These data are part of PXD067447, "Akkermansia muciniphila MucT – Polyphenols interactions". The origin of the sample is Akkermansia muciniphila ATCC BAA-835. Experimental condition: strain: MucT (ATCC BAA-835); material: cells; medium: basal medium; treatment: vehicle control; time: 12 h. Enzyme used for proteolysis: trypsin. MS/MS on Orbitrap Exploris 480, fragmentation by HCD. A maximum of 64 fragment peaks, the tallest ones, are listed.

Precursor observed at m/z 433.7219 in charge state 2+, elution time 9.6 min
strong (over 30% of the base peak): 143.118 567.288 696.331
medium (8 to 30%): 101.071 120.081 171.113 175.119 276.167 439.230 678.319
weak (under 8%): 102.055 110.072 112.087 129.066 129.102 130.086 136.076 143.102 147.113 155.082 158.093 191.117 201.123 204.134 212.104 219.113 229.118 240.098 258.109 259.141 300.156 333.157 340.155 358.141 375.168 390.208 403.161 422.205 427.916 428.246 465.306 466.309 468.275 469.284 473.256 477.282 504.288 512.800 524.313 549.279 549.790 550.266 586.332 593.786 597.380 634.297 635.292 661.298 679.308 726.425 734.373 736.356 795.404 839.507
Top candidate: AVEQYTR (99%)
Modifications: none | Elemental formula: C37H59N11O13 | From protein: MotA/TolQ/ExbB proton channel (Amuc_1865, B2UN68) | Order taken from the database: none
Fragment assignments: y5+ = 696.331 | a2+ = 143.118 | y4+ = 567.288 | y3+ = 439.230 | b2+ = 171.113 | y5-H2O+ = 678.319 | y1+ = 175.119 | y2+ = 276.167 | imm Q = 101.071 | y5-NH3+ = 679.308 | y4-NH3+ = 550.266 | internal EQ-H2O = 240.098 | imm Y = 136.076 | imm E = 102.055 | internal EQ = 258.109 | y6+ = 795.404 | y4-H2O+ = 549.279 | y3-NH3+ = 422.205 | y2-NH3+ = 259.141 | internal VE-CO = 201.123 | y1-NH3+ = 158.093 | b3+ = 300.156 | internal VE = 229.118 | y5-NH3++ = 340.155 | imm R-NH3 = 112.087